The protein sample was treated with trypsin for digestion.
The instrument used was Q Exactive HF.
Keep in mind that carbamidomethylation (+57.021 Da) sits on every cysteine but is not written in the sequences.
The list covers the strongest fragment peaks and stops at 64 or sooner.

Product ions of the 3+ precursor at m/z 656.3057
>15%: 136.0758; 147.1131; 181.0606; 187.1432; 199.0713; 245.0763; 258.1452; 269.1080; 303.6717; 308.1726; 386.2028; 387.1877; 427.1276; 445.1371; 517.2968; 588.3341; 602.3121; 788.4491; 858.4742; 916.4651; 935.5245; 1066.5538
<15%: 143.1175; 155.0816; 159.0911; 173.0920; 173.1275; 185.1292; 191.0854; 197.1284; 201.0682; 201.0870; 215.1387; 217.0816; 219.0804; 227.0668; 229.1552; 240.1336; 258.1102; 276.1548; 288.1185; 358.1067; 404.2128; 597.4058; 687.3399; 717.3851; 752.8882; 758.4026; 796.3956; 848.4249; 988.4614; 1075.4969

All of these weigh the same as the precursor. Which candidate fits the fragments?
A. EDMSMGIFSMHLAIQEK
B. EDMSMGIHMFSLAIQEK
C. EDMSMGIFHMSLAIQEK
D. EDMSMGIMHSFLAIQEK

Chosen: B (EDMSMGIHMFSLAIQEK). The matched b and y ions number 9 for A, 12 for B, 10 for C and 10 for D.

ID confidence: 0.99
Marked peaks: 935.5245 y8+, 1066.5538 y9+, 602.3121 y10++, 588.3341 y5+, 258.1452 y2-H2O+, 387.1877 y3-NH3+, 308.1726 GIH internal, 245.0763 b2+, 386.2028 y3-H2O+, 445.1371 b4-H2O+, 147.1131 y1+, 517.2968 y4+, 788.4491 y7+, 269.1080 HM internal, 404.2128 y3+, 276.1548 y2+, 227.0668 b2-H2O+, 217.0816 a2+, 191.0854 MS-CO internal, 258.1102 QE internal, 796.3956 y14++, 185.1292 LA internal, 358.1067 b3-H2O+, 201.0682 MS-H2O internal, 752.8882 y13++, 219.0804 MS internal